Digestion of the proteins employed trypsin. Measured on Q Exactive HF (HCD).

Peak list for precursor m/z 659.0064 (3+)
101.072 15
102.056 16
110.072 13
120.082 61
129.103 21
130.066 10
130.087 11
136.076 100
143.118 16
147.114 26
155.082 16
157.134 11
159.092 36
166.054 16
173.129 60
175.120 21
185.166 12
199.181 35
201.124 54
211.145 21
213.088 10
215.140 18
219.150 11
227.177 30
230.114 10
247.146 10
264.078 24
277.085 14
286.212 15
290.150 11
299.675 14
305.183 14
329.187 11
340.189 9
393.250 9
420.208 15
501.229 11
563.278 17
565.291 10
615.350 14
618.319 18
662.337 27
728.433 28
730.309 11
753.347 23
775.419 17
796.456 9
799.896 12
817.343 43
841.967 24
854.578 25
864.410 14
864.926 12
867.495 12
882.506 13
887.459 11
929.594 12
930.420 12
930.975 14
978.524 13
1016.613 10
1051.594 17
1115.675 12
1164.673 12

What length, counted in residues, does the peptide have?
Its length is 18 residues.

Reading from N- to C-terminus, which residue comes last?
K = lysine.

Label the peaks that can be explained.
120.082 [imm(F)], 129.103 [y1-H2O], 130.087 [y1-NH3], 136.076 [imm(Y)], 147.114 [y1], 305.183 [y3], 420.208 [y4], 615.350 [b6], 728.433 [b7], 730.309 [y6], 817.343 [y7], 882.506 [b9], 930.420 [y8]

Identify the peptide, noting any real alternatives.
SPGIIFIPGYLSYM(+15.99)N(+0.98)GTK (0.99)

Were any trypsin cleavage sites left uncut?
No missed cleavages.

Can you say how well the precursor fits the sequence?
The error is +8.4 ppm, given a calculated m/z of 659.0009.

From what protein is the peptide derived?
Palmitoyl-protein thioesterase ABHD10, mitochondrial (ABHD10, Q9NUJ1), residues 75 to 92.